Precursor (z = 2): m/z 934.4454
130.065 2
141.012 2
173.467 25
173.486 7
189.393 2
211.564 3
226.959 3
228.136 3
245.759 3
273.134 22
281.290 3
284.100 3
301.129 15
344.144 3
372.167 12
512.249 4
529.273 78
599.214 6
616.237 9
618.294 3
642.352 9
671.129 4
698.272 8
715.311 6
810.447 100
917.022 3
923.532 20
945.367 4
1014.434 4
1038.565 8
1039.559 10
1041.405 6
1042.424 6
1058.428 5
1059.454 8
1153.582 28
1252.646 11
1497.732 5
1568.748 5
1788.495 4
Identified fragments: 529.273 y4+, 642.352 y5+ +L, 810.447 y7+ +PA, 923.532 y8+ +L, 1038.565 y9+ +D, 1153.582 y10+ +D, 1252.646 y11+ +V, 301.129 b2+ +NW, 372.167 b3+ +A, 616.237 b5+ +DE, 715.311 b6+ +V, 945.367 b8+ +DD, 1058.428 b9+ +L, 512.249 y4-NH3+, 284.100 b2-NH3+, 599.214 b5-NH3+, 698.272 b6-NH3+, 1041.405 b9-NH3+, 273.134 a2+, 344.144 int(DEV), 1039.559 y9+ 13C
Best candidate: NWADEVDDLPALPQER (confident)
Formula: C81H122N22O29; Error: +0.8 ppm; Backbone bonds with an ion: 9 of 15; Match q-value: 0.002; Protein's organism: Schizosaccharomyces japonicus; Specificity: one end was not made by the enzyme

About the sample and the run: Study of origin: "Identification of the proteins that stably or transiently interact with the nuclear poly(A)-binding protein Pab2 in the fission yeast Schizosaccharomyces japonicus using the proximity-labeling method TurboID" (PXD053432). The biological source of the sample is Schizosaccharomyces japonicus. Sample details: material: vegetative cells; genotype: Pab2-TurboID fusion; treatment: bait: Pab2-TurboID proximity labeling; extract: streptavidin enrichment of biotinylated proteins. The peptides result from digestion with trypsin. Precursors were fragmented using HCD; instrument: Orbitrap Fusion.